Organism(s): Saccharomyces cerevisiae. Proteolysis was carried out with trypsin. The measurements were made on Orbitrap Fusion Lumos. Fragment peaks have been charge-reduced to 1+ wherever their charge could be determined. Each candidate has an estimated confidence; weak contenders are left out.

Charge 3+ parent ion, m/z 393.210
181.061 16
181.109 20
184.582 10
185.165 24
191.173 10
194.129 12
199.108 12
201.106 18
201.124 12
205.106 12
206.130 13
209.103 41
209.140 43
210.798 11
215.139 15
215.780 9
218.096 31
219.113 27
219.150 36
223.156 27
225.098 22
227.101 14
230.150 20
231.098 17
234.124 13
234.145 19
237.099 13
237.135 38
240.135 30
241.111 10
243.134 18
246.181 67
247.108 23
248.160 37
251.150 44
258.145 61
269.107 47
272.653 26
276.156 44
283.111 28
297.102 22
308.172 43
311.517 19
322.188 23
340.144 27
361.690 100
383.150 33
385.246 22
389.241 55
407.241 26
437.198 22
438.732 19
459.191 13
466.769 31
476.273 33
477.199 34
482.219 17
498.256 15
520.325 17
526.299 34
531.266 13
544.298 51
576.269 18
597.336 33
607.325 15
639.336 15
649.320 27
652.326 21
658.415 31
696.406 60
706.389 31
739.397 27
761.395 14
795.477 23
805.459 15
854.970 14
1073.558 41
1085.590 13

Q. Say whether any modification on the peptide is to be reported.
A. No.

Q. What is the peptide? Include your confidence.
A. NMHVVAHIEK
Confidence: 99%

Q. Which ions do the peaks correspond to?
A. {"276.156": "y2", "389.241": "y3", "526.299": "y4", "597.336": "y5", "696.406": "y6", "795.477": "y7", "466.769": "y8(2+)", "311.517": "y8(3+)", "383.150": "b3", "482.219": "b4", "652.326": "b6", "258.145": "y2-H2O", "218.096": "a2", "308.172": "VAH internal", "322.188": "AHI internal", "407.241": "HVVA internal"}